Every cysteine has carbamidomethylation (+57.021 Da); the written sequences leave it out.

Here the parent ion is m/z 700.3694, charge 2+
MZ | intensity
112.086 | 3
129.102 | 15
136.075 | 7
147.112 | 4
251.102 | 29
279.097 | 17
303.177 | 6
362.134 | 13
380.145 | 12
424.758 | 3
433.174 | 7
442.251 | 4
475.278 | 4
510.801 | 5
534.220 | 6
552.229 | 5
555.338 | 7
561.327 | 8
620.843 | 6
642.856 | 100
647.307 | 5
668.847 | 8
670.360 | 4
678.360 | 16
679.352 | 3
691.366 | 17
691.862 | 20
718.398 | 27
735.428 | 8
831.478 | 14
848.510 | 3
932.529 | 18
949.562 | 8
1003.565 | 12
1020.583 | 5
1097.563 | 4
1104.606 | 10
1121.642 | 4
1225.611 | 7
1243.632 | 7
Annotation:
642.86 → y10++
251.10 → a2
718.40 → y5-NH3
691.86 → parent-NH3++
932.53 → y7-NH3
279.10 → b2
691.37 → parent-H2O++
831.48 → y6-NH3
362.13 → b3-H2O
380.15 → b3
1003.57 → y8-NH3
1104.61 → y9-NH3
561.33 → y9++
949.56 → y7
735.43 → y5
433.17 → b4-H2O
555.34 → y4-NH3
1225.61 → b10
136.08 → imm. Y
534.22 → b5-H2O
303.18 → y2
552.23 → b5
510.80 → y8++
647.31 → b6-H2O
475.28 → y7++
1097.56 → b9
442.25 → y3-NH3
1121.64 → y9
112.09 → imm. R-NH3
848.51 → y6
424.76 → y6++
Candidate sequences:
- DYTATIYLRQR (confidence 99%)
Elemental formula: C62H98N18O19
Precursor mass error: -0.9 ppm
Stretches of unproven order: Y7-R9

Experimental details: For these spectra the fragmentation method was HCD. The sample consists of synthetic peptides.